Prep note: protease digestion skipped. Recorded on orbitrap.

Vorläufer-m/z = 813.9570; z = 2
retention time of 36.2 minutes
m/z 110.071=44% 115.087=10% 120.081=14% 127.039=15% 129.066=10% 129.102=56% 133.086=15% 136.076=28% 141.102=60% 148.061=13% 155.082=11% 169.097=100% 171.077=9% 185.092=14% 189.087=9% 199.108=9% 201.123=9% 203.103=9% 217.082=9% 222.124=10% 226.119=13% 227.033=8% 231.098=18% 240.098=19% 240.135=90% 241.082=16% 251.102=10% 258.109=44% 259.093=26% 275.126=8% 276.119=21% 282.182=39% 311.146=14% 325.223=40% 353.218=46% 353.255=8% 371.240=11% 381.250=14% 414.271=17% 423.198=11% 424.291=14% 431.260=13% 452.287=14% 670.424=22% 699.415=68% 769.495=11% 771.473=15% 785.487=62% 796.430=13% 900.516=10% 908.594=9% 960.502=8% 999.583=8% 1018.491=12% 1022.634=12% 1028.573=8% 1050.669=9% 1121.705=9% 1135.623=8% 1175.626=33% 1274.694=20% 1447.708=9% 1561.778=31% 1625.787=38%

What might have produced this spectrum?
  APALVSKKLNVTEQE 99%

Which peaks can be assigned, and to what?
141.10 -> a2, 148.06 -> y1, 169.10 -> b2, 222.12 -> b3-H2O, 240.14 -> b3, 258.11 -> y2-H2O, 259.09 -> y2-NH3, 276.12 -> y2, 282.18 -> PAL internal, 325.22 -> a4, 353.22 -> b4, 381.25 -> PALV internal, 424.29 -> a5, 452.29 -> b5, 908.59 -> b9, 960.50 -> y8, 1022.63 -> b10, 1121.71 -> b11, 1175.63 -> y10, 1274.69 -> y11

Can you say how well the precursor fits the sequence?
With a calculated m/z of 813.9567, the error comes to +0.4 ppm.

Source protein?
Alpha-enolase (ENO1, P06733), residues 74 to 88.